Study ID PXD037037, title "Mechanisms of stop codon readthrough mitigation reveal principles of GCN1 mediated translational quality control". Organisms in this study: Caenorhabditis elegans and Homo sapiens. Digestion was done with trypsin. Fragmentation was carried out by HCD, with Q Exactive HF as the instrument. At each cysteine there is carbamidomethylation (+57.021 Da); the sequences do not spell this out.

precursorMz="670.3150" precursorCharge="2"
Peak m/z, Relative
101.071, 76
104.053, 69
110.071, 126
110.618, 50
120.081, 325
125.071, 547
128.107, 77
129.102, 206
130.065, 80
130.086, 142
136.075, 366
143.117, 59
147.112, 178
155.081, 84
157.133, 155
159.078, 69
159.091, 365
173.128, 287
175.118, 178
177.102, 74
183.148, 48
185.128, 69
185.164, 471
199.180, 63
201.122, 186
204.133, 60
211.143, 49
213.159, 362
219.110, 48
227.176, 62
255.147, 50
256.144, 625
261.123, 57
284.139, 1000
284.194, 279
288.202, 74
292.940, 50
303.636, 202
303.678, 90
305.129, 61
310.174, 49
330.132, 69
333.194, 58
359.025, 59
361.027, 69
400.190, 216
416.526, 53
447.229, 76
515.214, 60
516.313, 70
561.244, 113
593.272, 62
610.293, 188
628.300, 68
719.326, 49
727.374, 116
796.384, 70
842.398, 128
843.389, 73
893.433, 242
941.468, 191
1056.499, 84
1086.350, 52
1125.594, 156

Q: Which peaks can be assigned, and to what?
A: 147.112 y(1) | 333.194 y(2) | 447.229 y(3) | 610.293 y(4) | 796.384 y(5) | 893.433 y(6) | 1056.499 y(7) | 284.139 b(2) | 129.102 y(1)-H2O | 130.086 y(1)-NH3 | 593.272 y(4)-NH3 | 256.144 a(2) | 561.244 internal-PWYN | 136.075 imm Y | 159.091 imm W

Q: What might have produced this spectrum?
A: PWYPWYNWK
Conf.: confident, 99%
Other candidates: none